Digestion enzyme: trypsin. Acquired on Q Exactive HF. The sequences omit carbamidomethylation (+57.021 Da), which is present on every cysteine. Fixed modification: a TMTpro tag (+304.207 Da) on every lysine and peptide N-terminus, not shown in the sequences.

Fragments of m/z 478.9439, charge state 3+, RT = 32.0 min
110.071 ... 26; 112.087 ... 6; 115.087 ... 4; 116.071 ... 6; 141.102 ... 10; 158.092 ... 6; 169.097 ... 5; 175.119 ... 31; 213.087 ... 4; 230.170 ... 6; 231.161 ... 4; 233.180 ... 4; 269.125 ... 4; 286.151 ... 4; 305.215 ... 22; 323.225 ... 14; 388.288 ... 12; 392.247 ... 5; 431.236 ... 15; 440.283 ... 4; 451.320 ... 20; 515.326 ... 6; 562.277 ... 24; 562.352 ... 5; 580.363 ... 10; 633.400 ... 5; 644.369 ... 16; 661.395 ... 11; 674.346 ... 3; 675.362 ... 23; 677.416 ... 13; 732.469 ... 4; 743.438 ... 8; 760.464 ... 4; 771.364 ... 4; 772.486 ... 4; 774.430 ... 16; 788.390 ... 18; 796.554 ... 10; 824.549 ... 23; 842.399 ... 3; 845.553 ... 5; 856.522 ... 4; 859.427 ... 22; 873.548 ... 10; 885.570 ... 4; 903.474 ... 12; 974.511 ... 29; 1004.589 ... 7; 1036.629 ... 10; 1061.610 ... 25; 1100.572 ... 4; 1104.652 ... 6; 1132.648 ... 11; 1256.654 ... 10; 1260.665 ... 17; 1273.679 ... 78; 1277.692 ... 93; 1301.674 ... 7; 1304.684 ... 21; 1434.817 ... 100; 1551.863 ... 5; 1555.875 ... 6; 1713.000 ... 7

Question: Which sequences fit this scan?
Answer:
  RAEVLMGAQR (confidence 99%)

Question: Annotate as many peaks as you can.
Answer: 112.087 immonium R-NH3; 158.092 y1-NH3; 175.119 y1; 231.161 b1²⁺; 286.151 y2-NH3; 305.215 cleaved tag; 431.236 y4; 515.326 b2-NH3; 562.277 y5; 633.400 a3; 644.369 b3-NH3; 661.395 b3; 675.362 y6; 732.469 a4; 743.438 b4-NH3; 760.464 b4; 774.430 y7; 845.553 a5; 856.522 b5-NH3; 873.548 b5; 903.474 y8; 974.511 y9; 1004.589 b6; 1061.610 b7; 1104.652 a8; 1132.648 b8; 1434.817 prec

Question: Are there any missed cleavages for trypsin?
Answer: Yes; the enzyme missed 1, after R1.

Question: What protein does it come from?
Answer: Laminin subunit beta-2 (Lamb2, P15800), residues 1370 to 1379.